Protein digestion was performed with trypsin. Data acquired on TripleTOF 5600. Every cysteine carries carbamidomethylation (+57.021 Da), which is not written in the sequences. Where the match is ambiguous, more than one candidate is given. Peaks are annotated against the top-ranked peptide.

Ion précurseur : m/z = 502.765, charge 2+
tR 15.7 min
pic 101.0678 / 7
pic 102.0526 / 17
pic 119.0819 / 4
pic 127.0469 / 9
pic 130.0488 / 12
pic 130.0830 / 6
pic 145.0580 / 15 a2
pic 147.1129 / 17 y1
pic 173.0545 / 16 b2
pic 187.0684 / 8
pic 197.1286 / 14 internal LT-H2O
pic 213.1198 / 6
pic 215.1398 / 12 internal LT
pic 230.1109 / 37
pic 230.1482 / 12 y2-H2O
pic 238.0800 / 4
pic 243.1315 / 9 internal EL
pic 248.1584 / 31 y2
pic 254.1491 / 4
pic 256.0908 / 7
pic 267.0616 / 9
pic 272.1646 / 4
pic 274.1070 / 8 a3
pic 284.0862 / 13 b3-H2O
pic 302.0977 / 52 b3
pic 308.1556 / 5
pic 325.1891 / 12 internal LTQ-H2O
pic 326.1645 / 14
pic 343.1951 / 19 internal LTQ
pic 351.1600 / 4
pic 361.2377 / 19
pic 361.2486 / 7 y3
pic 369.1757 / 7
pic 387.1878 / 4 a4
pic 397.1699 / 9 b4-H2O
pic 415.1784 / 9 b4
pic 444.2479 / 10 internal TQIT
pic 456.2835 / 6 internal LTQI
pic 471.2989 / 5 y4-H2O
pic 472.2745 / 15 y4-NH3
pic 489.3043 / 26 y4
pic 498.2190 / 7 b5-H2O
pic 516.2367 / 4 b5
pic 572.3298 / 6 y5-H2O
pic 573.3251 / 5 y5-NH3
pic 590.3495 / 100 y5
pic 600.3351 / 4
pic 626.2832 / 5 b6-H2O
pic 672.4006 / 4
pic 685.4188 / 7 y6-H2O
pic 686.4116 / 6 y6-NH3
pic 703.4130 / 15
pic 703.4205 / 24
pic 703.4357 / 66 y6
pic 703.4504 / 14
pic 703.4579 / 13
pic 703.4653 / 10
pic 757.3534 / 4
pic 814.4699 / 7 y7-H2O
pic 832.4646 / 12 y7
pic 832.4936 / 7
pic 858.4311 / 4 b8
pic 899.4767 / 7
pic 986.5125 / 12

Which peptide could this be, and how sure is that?
DGELTQITK (99%)

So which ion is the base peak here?
m/z 590.3495: y5, the last 5 residues (TQITK), charge 1+.

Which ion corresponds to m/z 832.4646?
m/z 832.4646 is assigned as y7, that is, the last 7 residues (ELTQITK), charge 1+.